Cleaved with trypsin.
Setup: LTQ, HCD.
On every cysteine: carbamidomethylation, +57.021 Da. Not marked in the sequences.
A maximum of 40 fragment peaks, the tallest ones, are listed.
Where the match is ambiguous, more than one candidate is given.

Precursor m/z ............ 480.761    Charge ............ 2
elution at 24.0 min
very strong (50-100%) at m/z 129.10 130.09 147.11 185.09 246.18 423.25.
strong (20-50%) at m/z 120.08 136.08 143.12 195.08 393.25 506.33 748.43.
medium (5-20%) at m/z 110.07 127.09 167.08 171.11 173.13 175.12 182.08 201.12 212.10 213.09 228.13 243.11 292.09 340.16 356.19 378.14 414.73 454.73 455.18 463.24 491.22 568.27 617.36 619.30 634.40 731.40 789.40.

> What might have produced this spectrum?
DPNQLFVK
P(correct): 99%
Lower-ranked matches: none in contention

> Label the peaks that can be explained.
147.11 = y1+, 246.18 = y2+, 393.25 = y3+, 506.33 = y4+, 634.40 = y5+, 748.43 = y6+, 423.25 = y7++, 213.09 = b2+, 568.27 = b5+, 129.10 = y1-H2O+, 130.09 = y1-NH3+, 617.36 = y5-NH3+, 731.40 = y6-NH3+, 414.73 = y7-NH3++, 195.08 = b2-H2O+, 185.09 = a2+, 212.10 = internal PN, 243.11 = internal NQ, 340.16 = internal PNQ, 356.19 = internal NQL, 120.08 = immonium F

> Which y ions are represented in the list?
y1, y2, y3, y4, y5, y6 and y7.